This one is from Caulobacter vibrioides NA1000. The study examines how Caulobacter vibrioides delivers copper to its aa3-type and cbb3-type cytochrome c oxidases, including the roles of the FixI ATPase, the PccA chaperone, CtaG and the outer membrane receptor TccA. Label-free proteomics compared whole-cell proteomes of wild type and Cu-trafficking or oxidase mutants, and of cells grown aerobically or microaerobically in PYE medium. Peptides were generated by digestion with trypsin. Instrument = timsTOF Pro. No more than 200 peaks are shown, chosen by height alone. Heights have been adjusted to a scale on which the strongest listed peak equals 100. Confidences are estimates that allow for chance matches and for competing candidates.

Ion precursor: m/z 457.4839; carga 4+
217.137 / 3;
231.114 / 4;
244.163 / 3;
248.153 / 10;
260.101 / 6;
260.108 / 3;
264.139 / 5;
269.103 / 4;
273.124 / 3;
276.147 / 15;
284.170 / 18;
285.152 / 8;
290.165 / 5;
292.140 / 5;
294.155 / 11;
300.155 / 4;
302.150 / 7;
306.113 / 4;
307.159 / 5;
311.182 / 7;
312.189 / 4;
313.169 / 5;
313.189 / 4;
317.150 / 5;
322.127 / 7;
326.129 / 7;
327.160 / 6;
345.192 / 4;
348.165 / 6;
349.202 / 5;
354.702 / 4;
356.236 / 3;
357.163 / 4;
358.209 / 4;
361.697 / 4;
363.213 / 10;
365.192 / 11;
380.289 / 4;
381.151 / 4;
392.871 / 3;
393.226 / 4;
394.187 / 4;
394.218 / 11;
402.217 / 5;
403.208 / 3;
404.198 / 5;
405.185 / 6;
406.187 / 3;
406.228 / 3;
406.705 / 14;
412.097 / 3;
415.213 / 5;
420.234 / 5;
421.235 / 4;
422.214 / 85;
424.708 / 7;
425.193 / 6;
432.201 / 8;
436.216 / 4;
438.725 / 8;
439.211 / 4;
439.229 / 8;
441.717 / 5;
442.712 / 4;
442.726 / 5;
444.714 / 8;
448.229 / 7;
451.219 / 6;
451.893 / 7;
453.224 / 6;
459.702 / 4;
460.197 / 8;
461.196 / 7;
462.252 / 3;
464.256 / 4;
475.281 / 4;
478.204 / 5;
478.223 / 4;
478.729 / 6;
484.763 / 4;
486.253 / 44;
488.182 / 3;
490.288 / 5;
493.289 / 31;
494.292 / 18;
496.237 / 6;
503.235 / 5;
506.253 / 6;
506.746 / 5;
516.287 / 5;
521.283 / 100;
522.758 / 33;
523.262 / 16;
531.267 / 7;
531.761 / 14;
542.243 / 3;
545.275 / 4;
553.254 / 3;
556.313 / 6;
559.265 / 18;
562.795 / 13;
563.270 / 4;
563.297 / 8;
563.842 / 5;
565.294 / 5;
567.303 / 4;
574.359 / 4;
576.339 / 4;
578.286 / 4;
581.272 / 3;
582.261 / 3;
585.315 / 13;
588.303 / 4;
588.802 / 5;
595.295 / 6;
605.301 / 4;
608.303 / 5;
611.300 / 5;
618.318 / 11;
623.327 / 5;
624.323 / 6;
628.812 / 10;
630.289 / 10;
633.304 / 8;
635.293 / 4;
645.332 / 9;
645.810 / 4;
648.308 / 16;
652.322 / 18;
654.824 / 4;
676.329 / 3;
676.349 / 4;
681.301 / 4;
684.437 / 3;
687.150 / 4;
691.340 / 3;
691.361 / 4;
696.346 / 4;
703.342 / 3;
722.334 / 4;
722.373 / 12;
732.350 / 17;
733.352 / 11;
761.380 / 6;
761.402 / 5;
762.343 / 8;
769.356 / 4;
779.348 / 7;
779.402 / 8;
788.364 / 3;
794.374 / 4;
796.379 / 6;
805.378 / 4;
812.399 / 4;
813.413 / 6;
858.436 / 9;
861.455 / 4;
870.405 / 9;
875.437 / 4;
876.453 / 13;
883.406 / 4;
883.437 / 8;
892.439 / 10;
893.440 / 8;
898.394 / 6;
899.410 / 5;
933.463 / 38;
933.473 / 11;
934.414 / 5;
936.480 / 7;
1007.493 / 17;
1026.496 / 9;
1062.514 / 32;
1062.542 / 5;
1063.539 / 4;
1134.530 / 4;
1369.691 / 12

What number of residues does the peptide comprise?
It contains 17 residues.

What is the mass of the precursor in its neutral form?
By the relation M = (m/z − 1.00728) × 4, M is 1825.906 Da.

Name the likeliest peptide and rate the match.
1. HGVQVMIEGPGHVAMHK, confident, 99%

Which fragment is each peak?
m/z 231.114: int VM
m/z 276.147: b3-18
m/z 284.170: y2
m/z 292.140: int PGH
m/z 294.155: b3
m/z 300.155: int IEG
m/z 361.697: y6^2
m/z 365.192: int GHVA
m/z 394.218: a4
m/z 404.198: b4-18
m/z 405.185: b4-17
m/z 406.187: b4-17 isotope
m/z 415.213: y3
m/z 422.214: b4
m/z 436.216: y12^3
m/z 438.725: y8^2
m/z 439.211: b8-17^2
m/z 439.229: y8^2 isotope
m/z 453.224: precursor-17^4
m/z 486.253: y4
m/z 493.289: a5
m/z 494.292: a5 isotope
m/z 521.283: b5
m/z 522.758: y10-18^2
m/z 523.262: y10-18^2 isotope
m/z 531.761: y10^2
m/z 585.315: y5
m/z 588.303: y11^2
m/z 588.802: y11^2 isotope
m/z 635.293: b6-17
m/z 652.322: b6
m/z 722.373: y6
m/z 779.402: y7
m/z 876.453: y8
m/z 933.463: b9-18
m/z 933.473: y9
m/z 1062.514: y10
Probable second peptide in the scan: LMGALAHGGTLDGR/3 at m/z 456.90, with b3 302.150, y6 618.318, y8 812.399, y9 883.437